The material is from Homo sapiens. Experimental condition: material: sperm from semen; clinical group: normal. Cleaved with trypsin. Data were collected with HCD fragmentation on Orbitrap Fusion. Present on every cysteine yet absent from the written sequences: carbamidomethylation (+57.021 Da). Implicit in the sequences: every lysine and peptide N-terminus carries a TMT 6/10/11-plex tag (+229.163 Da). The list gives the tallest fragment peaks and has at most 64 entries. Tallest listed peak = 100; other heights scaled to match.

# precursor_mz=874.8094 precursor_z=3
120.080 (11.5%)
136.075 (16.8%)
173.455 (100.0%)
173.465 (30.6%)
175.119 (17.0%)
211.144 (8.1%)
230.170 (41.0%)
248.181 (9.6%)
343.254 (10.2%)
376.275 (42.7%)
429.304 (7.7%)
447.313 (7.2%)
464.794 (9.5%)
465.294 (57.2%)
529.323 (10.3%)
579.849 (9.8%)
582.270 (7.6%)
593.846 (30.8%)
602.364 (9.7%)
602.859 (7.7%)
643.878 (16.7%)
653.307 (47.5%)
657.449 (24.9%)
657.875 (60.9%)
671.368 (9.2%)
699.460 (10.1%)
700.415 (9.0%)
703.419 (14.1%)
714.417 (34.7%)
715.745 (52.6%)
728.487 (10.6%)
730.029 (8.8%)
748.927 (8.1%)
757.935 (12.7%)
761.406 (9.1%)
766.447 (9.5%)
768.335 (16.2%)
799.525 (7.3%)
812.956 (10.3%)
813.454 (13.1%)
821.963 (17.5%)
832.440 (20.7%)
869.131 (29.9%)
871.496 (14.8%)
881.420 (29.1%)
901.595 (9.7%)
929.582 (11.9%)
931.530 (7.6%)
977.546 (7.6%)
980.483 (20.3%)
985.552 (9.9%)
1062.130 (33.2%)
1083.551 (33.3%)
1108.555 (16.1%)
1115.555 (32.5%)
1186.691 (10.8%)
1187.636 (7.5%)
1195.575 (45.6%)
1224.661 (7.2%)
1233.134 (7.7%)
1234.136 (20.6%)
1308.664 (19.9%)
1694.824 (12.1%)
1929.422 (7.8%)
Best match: KNLDQEQLSQVLDAMFER 0.90
Mods: only the fixed ones; Monoisotopic mass: 2621.3889 Da; Mass error: +6.7 ppm; Peptide ends: one end was not made by the enzyme
Ions assigned: {"120.080": "imm F", "175.119": "y(1)", "230.170": "intact tag", "465.294": "b(4)²⁺", "529.323": "b(5)²⁺", "582.270": "y(4)", "593.846": "b(6)²⁺", "653.307": "y(5)", "657.875": "b(7)²⁺", "714.417": "b(8)²⁺", "748.927": "b(9)-H2O²⁺", "757.935": "b(9)²⁺", "768.335": "y(6)", "812.956": "b(10)-H2O²⁺", "813.454": "b(10)-NH3²⁺", "821.963": "b(10)²⁺", "869.131": "precursor-NH3³⁺", "871.496": "b(11)²⁺", "881.420": "y(7)", "929.582": "b(4)", "980.483": "y(8)", "985.552": "b(13)²⁺", "1108.555": "y(9)", "1186.691": "b(6)", "1195.575": "y(10)", "1308.664": "y(11)"}